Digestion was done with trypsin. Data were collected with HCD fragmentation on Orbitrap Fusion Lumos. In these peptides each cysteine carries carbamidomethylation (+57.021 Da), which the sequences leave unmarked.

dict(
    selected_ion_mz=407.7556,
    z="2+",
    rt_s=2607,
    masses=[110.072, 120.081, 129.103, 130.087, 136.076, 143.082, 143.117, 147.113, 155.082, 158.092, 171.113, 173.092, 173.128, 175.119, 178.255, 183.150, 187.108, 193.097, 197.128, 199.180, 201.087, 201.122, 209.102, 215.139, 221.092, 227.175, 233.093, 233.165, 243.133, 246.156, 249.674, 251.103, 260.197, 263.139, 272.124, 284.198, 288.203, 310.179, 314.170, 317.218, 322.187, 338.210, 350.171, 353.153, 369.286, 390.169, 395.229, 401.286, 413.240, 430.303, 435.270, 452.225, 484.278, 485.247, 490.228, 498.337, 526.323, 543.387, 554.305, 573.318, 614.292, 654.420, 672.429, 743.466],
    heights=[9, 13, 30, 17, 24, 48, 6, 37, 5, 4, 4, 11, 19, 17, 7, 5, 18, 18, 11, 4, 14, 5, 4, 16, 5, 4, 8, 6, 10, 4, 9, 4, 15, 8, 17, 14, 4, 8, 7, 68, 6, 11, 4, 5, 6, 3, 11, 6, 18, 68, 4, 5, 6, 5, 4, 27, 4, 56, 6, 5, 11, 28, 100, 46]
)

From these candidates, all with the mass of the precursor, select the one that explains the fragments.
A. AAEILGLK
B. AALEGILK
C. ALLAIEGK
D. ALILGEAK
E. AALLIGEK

Answer: A
Match counts for b and y ions: 9 for A, 6 for B, 2 for C, 2 for D and 4 for E.

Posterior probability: 99%
Labelled peaks:
ion	m/z
y1-H2O	129.103
y1-NH3	130.087
b2	143.082
internal-LG-CO	143.117
y1	147.113
internal-LG	171.113
internal-AE-CO	173.092
internal-IL-CO	199.180
internal-AE	201.087
internal-EI-CO	215.139
internal-IL	227.175
internal-EI	243.133
y2	260.197
b3	272.124
internal-ILG	284.198
internal-AEI	314.170
y3	317.218
internal-EILG	413.240
y4	430.303
y5	543.387
y6-H2O	654.420
y6	672.429
y7	743.466